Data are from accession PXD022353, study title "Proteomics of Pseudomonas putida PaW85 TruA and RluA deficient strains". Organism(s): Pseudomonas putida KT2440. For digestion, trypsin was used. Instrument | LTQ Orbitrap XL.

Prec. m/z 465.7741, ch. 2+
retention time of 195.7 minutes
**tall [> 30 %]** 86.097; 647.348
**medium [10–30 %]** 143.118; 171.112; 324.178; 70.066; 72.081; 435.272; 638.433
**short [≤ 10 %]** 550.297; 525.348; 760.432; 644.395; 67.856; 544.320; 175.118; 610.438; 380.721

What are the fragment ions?
175.12,y1 +R
435.27,y3 +LF
550.30,y4 +D
647.35,y5 +P
324.18,y5++
760.43,y6 +L
380.72,y6++
171.11,b2 +GI
143.12,a2
70.07,P immonium
86.10,L/I immonium

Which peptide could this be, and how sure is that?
{"GILPDLFR": "very strong"}

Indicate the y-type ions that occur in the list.
y1, y3, y4, y5 and y6.